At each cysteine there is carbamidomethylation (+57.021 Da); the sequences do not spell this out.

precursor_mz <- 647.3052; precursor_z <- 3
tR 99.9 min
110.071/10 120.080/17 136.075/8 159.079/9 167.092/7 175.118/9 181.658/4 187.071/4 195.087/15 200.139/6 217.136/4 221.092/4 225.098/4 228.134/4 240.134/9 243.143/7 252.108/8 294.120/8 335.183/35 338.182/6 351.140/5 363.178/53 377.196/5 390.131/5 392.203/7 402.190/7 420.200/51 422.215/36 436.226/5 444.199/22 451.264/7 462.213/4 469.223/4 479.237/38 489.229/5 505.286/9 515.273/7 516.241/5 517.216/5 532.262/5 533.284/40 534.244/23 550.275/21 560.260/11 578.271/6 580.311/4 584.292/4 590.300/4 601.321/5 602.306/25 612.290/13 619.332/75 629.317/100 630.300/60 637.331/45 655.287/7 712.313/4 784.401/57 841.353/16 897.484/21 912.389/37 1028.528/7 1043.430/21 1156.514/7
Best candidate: SHLMGEGEAMLFGEYIR 0.99
Formula: C85H130N22O26S2
Calculated monoisotopic mass: 1938.8968 Da
Share of listed intensity explained: 28%
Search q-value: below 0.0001
Precursor neutral mass: 1938.894 Da
Residues the ladder does not order: S1-H2, G5-E6, Y15-I16
Assigned peaks: 110.071 -> imm. H | 120.080 -> imm. F | 136.075 -> imm. Y | 175.118 -> y1+ | 225.098 -> b2+ | 338.182 -> b3+ | 392.203 -> internal MLF | 451.264 -> y3+ | 469.223 -> b4+ | 580.311 -> y4+ | 637.331 -> y5+ | 655.287 -> b6+ | 712.313 -> b7+ | 784.401 -> y6+ | 841.353 -> b8+ | 897.484 -> y7+ | 912.389 -> b9+ | 1028.528 -> y8+ | 1043.430 -> b10+ | 1156.514 -> b11+

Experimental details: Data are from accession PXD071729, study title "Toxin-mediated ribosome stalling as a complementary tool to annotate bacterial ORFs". The sample is from Mycobacterium tuberculosis H37Rv. The peptides result from digestion with trypsin. The measurements were made on Orbitrap Eclipse.